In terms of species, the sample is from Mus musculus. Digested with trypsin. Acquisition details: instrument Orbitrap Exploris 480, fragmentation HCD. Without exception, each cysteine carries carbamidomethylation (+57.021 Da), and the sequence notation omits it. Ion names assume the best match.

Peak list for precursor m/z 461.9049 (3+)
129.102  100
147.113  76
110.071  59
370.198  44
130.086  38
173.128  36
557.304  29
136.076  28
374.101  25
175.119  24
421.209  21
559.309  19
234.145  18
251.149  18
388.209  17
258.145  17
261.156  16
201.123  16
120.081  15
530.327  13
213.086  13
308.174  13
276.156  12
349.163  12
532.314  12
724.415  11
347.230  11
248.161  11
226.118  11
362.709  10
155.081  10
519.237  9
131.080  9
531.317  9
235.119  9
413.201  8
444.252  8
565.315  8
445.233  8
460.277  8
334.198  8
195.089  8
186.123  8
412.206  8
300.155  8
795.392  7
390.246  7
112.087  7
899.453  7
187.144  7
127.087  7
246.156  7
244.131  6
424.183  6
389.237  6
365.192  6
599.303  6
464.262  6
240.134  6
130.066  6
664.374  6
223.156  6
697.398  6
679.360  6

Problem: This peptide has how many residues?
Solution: A total of 13 residues.

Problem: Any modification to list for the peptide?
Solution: No, there is none to report.

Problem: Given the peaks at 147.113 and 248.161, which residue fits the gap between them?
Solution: The spacing comes out at 101.048. That corresponds to threonine (T), residue mass 101.048.

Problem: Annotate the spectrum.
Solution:
| m/z | ion |
|---|---|
| 147.113 | y1 +K |
| 248.161 | y2 +T |
| 347.230 | y3 +V |
| 559.309 | y5 +PD |
| 899.453 | y9 |
| 251.149 | b2 +HL |
| 388.209 | b3 +H |
| 599.303 | b6 +PGG |
| 300.155 | b6^2 |
| 413.201 | b8^2 +PE |
| 519.237 | b10^2 +PD |
| 129.102 | y1-H2O |
| 130.086 | y1-NH3 |
| 444.252 | y4-H2O |
| 445.233 | y4-NH3 |
| 370.198 | b3-H2O |
| 223.156 | a2 |
| 349.163 | int. HPGG |
| 110.071 | imm H |

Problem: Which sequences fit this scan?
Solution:
1. HLHPGGPEPDVTK [99%]